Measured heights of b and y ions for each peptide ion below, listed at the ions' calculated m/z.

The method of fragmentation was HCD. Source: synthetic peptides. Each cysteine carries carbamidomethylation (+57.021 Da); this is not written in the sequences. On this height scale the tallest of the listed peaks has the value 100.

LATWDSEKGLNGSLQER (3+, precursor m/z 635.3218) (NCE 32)
175.119	28	y1
185.128	38	b2
286.176	11	b3
304.162	12	y2
402.204	9	y7(2+)
432.220	12	y3
545.304	12	y4
551.304	16	y10(2+)
632.336	13	y5
659.341	40	y12(2+)
689.358	30	y6
716.855	100	y13(2+)
803.401	34	y7
809.895	48	y14(2+)
860.418	62	y15(2+)
865.423	5	b16(2+)
895.937	26	y16(2+)
916.485	11	y8
973.506	50	y9
988.473	2	b9
1101.601	12	y10
1230.644	1	y11
1432.703	2	y13

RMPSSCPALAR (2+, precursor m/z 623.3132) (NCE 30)
175.119	100	y1
288.149	31	b2
408.678	8	b7(2+)
444.197	22	b8(2+)
479.742	40	y9(2+)
500.739	5	b9(2+)
527.330	15	y5
536.257	5	b10(2+)
545.263	6	y10(2+)
687.361	6	y6
719.296	38	b6
861.425	9	y8
887.386	49	b8
958.477	100	y9
1000.470	36	b9
1071.507	65	b10
1089.518	79	y10

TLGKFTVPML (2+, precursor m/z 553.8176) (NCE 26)
132.102	48	y1
215.139	25	b2
263.142	18	y2
360.195	97	y3
422.750	33	b8(2+)
648.372	7	b6
747.440	100	b7
892.496	51	y8
975.533	38	b9